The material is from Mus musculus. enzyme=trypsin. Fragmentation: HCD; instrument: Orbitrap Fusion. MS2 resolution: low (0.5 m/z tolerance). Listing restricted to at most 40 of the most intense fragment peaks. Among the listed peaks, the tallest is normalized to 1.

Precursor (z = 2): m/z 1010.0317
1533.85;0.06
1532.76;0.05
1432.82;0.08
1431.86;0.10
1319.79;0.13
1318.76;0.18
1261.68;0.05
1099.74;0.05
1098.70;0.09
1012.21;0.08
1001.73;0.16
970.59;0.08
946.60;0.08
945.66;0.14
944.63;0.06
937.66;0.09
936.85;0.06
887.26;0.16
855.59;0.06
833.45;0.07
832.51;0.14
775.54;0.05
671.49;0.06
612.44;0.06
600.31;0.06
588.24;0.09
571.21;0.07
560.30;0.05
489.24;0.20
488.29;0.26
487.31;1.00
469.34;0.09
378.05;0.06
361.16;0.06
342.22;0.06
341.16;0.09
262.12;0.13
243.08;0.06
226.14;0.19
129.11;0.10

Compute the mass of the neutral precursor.
From (m/z − 1.00728) × 2 we get 2018.049 Da.

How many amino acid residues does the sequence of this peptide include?
Residue count: 18.

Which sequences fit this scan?
MDNQVLGYKDLAAIPKDK (secure)

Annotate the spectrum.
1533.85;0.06 [b14 iso1]
1532.76;0.05 [b14]
1432.82;0.08 [y13 iso1]
1431.86;0.10 [y13]
1319.79;0.13 [y12 iso1]
1318.76;0.18 [y12]
1261.68;0.05 [y11]
1099.74;0.05 [y10 iso1]
1098.70;0.09 [y10]
1012.21;0.08 [n/a]
1001.73;0.16 [n/a]
970.59;0.08 [y9]
946.60;0.08 [n/a]
945.66;0.14 [n/a]
944.63;0.06 [y17^2]
937.66;0.09 [n/a]
936.85;0.06 [n/a]
887.26;0.16 [y16^2]
855.59;0.06 [y8]
833.45;0.07 [n/a]
832.51;0.14 [n/a]
775.54;0.05 [n/a]
671.49;0.06 [y6]
612.44;0.06 [n/a]
600.31;0.06 [y5]
588.24;0.09 [b5]
571.21;0.07 [b5-17]
560.30;0.05 [a5]
489.24;0.20 [b4]
488.29;0.26 [y4 iso1]
487.31;1.00 [y4]
469.34;0.09 [y4-18]
378.05;0.06 [n/a]
361.16;0.06 [b3]
342.22;0.06 [n/a]
341.16;0.09 [n/a]
262.12;0.13 [y2]
243.08;0.06 [n/a]
226.14;0.19 [n/a]
129.11;0.10 [y1-18]

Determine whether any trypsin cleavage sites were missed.
Missed cleavage count: 2; located after K9 and K16.

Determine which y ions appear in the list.
y2, y4, y5, y6, y8, y9, y10, y11, y12, y13, y16 and y17.